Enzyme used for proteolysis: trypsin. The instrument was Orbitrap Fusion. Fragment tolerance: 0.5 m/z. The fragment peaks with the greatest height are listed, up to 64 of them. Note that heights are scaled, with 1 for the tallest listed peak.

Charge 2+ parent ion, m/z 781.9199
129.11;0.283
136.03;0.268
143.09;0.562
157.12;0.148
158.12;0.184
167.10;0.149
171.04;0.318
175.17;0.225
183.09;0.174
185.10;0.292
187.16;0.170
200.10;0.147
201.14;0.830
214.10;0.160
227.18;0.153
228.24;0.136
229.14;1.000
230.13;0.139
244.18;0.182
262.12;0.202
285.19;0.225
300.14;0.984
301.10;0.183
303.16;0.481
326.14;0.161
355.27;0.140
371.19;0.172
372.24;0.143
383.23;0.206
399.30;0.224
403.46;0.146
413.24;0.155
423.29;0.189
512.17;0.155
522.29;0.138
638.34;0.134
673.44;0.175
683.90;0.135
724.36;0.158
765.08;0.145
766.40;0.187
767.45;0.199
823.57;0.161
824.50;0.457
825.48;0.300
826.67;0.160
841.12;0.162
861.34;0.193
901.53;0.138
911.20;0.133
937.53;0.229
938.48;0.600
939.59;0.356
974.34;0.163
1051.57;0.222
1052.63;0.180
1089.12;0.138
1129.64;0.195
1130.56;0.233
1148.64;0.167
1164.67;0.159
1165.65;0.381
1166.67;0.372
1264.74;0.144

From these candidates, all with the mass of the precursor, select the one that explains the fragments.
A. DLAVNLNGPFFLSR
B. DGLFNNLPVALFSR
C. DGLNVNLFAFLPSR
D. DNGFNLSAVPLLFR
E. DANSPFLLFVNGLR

DLAVNLNGPFFLSR, choice A. Counting the matched b and y ions gives 11 for A, 5 for B, 3 for C, 4 for D and 4 for E.

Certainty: almost certain, 98%
Identified fragments: 157.12 [y1-H2O], 158.12 [y1-NH3], 175.17 [y1], 201.14 [a2], 229.14 [b2], 244.18 [y2-H2O], 262.12 [y2], 300.14 [b3], 371.19 [a4], 399.30 [b4], 522.29 [y4], 766.40 [y6], 823.57 [y7], 937.53 [y8], 1164.67 [y10]